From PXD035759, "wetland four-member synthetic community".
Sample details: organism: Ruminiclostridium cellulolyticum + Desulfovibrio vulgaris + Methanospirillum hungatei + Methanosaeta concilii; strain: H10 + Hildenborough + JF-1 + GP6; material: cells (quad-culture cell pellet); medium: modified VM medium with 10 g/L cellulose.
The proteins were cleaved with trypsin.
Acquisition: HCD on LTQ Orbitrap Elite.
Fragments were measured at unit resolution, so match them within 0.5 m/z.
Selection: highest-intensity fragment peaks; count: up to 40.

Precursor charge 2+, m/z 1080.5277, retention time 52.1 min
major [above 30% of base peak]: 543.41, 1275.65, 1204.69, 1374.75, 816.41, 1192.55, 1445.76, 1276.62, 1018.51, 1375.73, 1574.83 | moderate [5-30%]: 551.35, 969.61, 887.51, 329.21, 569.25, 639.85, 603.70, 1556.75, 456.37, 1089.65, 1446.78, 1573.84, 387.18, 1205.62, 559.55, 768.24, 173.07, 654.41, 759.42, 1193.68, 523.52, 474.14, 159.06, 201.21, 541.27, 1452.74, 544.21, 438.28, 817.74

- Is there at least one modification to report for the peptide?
  No, there is none to report.

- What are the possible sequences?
  SLADSIQAVADAMAGSEPVEAK - 0.99

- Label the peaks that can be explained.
  - 543.41: y5
- 1275.65: y13
- 1204.69: y12
- 1374.75: y14
- 816.41: y8
- 1445.76: y15
- 1276.62: y13 13C
- 1018.51: y10
- 1375.73: y14 13C
- 887.51: y9
- 329.21: y3-H2O
- 569.25: b6-H2O
- 1556.75: y16-NH3
- 456.37: b5-H2O
- 1089.65: y11
- 1446.78: y15 13C
- 1573.84: y16
- 387.18: b4
- 1205.62: y12 13C
- 173.07: a2
- 654.41: y6-H2O
- 759.42: y7
- 474.14: b5
- 201.21: b2

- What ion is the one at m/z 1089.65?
  It is y11 at m/z 1089.65: the last 11 residues (AMAGSEPVEAK), charge 1+.

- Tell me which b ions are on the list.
  b2, b4 and b5.

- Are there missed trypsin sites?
  Count: 0.

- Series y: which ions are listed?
  y5, y7, y8, y9, y10, y11, y12, y13, y14, y15 and y16.